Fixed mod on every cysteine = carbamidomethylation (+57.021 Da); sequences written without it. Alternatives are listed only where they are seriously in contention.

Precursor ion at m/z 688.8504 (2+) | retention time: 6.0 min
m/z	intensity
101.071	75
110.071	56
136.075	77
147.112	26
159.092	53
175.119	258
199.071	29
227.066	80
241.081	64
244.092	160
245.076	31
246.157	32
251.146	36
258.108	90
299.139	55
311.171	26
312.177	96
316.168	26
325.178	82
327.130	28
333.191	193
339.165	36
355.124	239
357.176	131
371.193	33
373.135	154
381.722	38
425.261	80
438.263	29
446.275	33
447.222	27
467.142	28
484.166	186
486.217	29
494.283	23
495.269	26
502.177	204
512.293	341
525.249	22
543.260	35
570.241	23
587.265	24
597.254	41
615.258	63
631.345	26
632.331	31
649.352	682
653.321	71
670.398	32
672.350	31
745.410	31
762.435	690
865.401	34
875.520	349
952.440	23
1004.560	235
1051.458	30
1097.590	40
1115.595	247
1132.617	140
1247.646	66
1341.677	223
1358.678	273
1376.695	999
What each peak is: 175.119: y1, 312.177: y2, 425.261: y3, 512.293: y4, 649.352: y5, 325.178: y5++, 762.435: y6, 381.722: y6++, 875.520: y7, 438.263: y7++, 1004.560: y8, 1132.617: y9, 1247.646: y10, 245.076: b2, 373.135: b3, 502.177: b4, 615.258: b5, 865.401: b7, 952.440: b8, 494.283: y4-H2O, 495.269: y4-NH3, 631.345: y5-H2O, 632.331: y5-NH3, 745.410: y6-NH3, 1115.595: y9-NH3, 227.066: b2-H2O, 355.124: b3-H2O, 484.166: b4-H2O, 597.254: b5-H2O, 587.265: a5, 1376.695: p, 244.092: internal DQ, 258.108: internal QE, 371.193: internal QEI, 486.217: internal DQEI, 101.071: immonium Q, 110.071: immonium H
First choice: EDQEILHSLHR [99%]
Calculated monoisotopic mass: 1375.6844 Da | Share of listed intensity explained: 78% | Bond coverage: 10 of 10 | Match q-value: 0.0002 | Order not fixed by the main ion series: none

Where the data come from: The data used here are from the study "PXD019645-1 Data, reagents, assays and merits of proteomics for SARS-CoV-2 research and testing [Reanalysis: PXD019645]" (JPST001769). The protease here was trypsin. Measured on Orbitrap Fusion Lumos.